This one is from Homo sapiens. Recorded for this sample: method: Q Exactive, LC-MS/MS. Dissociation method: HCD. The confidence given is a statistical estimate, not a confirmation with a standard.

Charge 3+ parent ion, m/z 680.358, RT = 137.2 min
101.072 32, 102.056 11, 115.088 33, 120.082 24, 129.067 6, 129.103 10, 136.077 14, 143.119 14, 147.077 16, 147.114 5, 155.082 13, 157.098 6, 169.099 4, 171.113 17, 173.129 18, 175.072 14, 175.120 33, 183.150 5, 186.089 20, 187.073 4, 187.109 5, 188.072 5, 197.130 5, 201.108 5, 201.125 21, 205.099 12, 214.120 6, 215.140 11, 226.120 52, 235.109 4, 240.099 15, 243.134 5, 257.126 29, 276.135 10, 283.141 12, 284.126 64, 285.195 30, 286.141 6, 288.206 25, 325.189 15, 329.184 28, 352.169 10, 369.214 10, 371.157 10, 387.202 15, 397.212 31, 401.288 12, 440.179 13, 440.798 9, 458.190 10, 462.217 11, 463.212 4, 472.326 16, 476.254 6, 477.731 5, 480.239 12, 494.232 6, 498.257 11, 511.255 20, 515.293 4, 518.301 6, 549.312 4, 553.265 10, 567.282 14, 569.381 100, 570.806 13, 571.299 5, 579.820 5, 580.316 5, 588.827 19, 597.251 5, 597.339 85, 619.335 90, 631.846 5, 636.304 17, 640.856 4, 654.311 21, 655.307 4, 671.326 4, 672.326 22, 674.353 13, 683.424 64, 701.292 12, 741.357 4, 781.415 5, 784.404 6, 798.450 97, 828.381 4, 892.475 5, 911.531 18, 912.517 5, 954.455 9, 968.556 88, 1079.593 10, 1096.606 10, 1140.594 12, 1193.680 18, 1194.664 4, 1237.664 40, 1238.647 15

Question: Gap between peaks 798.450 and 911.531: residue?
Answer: A residue mass of 113.084, that of leucine or isoleucine (L/I), matches the observed gap of 113.081.

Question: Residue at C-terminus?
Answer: Arginine, written R.

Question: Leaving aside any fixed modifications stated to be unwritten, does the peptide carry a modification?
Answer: No, there is none to report.

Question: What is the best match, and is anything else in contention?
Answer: SSPGEITSSPQGLDNPALLR, very high

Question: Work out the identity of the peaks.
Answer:
| m/z | ion |
|---|---|
| 569.381 | y5 |
| 798.450 | y7 |
| 968.556 | y9 |
| 597.339 | y11++ |
| 284.126 | int(PGE) |
| 683.424 | y6 |
| 226.120 | int(PQ) |
| 175.120 | y1 |
| 101.072 | imm. Q |
| 397.212 | int(PGEI) |
| 285.195 | y5++ |
| 288.206 | y2 |
| 672.326 | b7 |
| 654.311 | b7-H2O |
| 511.255 | int(PQGLD) |
| 186.089 | int(QG) |
| 588.827 | y11-NH3++ |
| 911.531 | y8 |
| 1193.680 | y11 |
| 171.113 | int(GL) |
| 472.326 | y4 |
| 147.077 | a2 |
| 175.072 | b2 |
| 143.119 | int(GL-CO) |
| 155.082 | int(PG) |
| 440.179 | b5-H2O |
| 674.353 | precursor-H2O+++ |
| 283.141 | int(PQG) |
| 401.288 | y3 |
| 215.140 | int(IT) |
| 102.056 | imm. E |
| 498.257 | int(PGEIT) |
| 1079.593 | y10-NH3 |
| 1096.606 | y10 |
| 553.265 | b6-H2O |
| 371.157 | int(SPGE) |
| 458.190 | b5 |
| 286.141 | int(GLD) |
| 781.415 | y7-NH3 |
| 243.134 | int(EI) |
| 197.130 | int(IT-H2O) |
| 631.846 | y12-H2O++ |
| 169.099 | int(PA) |
| 187.073 | int(GE) |
| 741.357 | b8-H2O |
| 828.381 | b9-H2O |
| 640.856 | y12++ |

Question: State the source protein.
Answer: Protein DDI1 homolog 2 (DDI2, Q5TDH0), residues 120 to 139.